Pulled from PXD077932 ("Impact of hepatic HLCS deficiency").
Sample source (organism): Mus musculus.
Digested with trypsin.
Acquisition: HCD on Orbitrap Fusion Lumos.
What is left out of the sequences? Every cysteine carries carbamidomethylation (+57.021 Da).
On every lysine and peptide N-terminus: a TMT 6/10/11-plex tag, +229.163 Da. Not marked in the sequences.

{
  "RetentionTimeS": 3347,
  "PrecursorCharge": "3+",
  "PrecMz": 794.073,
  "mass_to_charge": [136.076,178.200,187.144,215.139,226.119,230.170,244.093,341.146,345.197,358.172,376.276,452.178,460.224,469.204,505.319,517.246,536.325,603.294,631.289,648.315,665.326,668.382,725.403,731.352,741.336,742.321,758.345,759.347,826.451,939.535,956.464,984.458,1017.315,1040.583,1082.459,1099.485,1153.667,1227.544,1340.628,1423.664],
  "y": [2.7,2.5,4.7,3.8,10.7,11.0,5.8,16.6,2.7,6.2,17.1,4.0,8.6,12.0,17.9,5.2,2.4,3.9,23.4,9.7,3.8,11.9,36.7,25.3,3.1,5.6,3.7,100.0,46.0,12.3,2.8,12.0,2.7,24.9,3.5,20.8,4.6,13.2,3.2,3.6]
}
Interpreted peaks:
mz,ion
376.276,y1
505.319,y2
668.382,y3
725.403,y4
826.451,y5
939.535,y6
1040.583,y7
1153.667,y8
345.197,b1
460.224,b2
517.246,b3
631.289,b4
759.347,b5
984.458,b7
1099.485,b8
1227.544,b9
1340.628,b10
741.336,b5-H2O
742.321,b5-NH3
1082.459,b8-NH3
1423.664,b11-H2O
603.294,a4
731.352,a5
956.464,a7
187.144,internal IT-CO
215.139,internal IT
226.119,internal QP
244.093,internal QD
341.146,internal PQD
469.204,internal QPQD
136.076,imm Y
230.170,intact tag
Hits:
1. DDGNQPQDQITITGYEK	secure, 99%
Bonds covered: 15 of 16 | Protein's organism: Mus musculus | Neutral mass: 2379.197 Da | Residues whose order the peaks leave open: P6-Q7